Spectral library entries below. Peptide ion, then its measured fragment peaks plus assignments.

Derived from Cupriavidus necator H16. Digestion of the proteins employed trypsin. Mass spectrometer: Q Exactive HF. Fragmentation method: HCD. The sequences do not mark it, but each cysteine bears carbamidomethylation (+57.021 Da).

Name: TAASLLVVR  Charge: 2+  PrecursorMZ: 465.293
70.066 15%
72.082 22% <imm. V>
74.061 30% <a1>
84.045 7%
84.081 4%
86.097 40% <imm. L/I>
88.040 2%
101.071 13%
102.055 3%
110.072 9%
113.071 2%
115.087 3% <internal-AA-CO>
120.081 18%
127.087 2%
129.066 2%
129.102 7%
130.087 2%
131.082 3% <internal-AS-CO>
133.043 2%
133.061 3%
136.076 5%
141.066 1% <internal-AS-H2O>
143.082 3% <internal-AA>
143.118 3%
145.097 100% <a2>
147.113 5%
155.082 4% <b2-H2O>
158.093 2% <y1-NH3>
159.077 5% <internal-AS>
171.113 1%
173.092 87% <b2>
173.129 3% <internal-SL-CO>
175.119 17% <y1>
177.070 1%
177.103 2%
183.150 1%
185.165 2% <internal-LV-CO>
187.144 2%
197.129 1%
199.108 4%
199.180 2% <internal-LL-CO>
201.124 5% <internal-SL>
205.065 1%
210.455 1%
210.468 2%
212.103 1% <internal-AAS-H2O>
213.160 2% <internal-LV>
215.082 4%
215.140 2%
219.135 2%
219.149 2%
226.119 3% <b3-H2O>
227.176 2% <internal-LL>
230.113 2% <internal-AAS>
244.129 12% <b3>
247.144 1%
248.161 1%
254.150 4% <internal-ASL-H2O>
257.161 3% <y2-NH3>
260.140 1%
262.669 4%
272.161 2% <internal-ASL>
274.188 6% <y2>
286.140 1%
288.203 4%
300.215 2% <y5++>
313.151 5% <b4-H2O>
314.208 2% <internal-SLL>
331.161 3% <b4>
337.187 2%
355.197 2%
356.228 2% <y3-NH3>
362.027 1%
370.245 2% <y7-H2O++>
373.256 14% <y3>
385.245 2% <internal-ASLL>
387.272 5%
399.224 2%
405.764 1% <y8-H2O++>
408.225 1%
426.235 2% <b5-H2O>
443.224 3%
443.558 3%
443.893 2%
456.287 2% <p-H2O++>
456.739 2%
484.314 2%
486.340 29% <y4>
509.253 2%
511.766 2%
512.258 5%
524.332 5%
528.285 1%
563.802 3%
599.424 16% <y5>
648.855 4%
686.457 29% <y6>
739.483 2% <y7-H2O>
757.494 42% <y7>
828.532 3% <y8>
Probability: 99%